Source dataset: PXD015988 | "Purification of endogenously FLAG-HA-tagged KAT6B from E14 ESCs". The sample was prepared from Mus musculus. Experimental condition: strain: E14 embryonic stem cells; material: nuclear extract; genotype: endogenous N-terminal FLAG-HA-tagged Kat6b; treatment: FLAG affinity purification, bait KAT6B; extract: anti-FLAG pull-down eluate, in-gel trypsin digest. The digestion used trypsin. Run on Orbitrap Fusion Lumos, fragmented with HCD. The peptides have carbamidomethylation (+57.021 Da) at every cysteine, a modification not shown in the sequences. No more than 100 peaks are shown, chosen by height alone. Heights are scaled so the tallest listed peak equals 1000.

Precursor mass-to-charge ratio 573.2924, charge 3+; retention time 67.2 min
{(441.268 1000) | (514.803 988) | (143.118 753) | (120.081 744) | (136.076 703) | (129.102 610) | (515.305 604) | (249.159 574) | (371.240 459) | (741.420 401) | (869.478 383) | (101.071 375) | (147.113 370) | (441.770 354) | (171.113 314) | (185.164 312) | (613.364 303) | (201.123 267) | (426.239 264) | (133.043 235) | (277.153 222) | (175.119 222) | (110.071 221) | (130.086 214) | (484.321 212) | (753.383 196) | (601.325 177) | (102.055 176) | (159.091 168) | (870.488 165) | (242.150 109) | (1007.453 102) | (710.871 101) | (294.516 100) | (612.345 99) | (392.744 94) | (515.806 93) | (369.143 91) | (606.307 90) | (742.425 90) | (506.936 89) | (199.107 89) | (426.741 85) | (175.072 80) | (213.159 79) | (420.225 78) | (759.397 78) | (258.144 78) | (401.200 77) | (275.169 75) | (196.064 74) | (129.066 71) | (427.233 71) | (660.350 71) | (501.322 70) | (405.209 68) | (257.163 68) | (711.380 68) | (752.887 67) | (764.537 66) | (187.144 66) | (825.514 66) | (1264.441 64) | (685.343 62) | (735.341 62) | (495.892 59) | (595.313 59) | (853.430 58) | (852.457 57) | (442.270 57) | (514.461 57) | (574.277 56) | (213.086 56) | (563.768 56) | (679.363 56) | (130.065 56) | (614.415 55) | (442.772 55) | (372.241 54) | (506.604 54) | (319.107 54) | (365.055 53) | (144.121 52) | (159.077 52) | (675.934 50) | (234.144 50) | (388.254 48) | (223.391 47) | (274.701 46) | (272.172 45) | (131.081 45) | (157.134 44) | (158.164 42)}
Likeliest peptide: KLQNQVNGTEWSWK (probable)
Mods: none | Elemental formula: C77H116N22O23 | Monoisotopic mass: 1716.8584 Da | Matched intensity: 15% | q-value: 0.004 | Source protein: Exportin-1 (Xpo1, Q6P5F9) | Species: Mus musculus | Observed mass: 1716.855 Da
Peak annotations: 101.071 [Imm-Q] | 102.055 [Imm-E] | 129.102 [y1-H2O] | 130.086 [y1-NH3] | 147.113 [y1] | 159.091 [Imm-W] | 420.225 [y3] | 595.313 [b5-NH3] | 606.307 [y4] | 612.345 [b5] | 735.341 [y5] | 1007.453 [y8]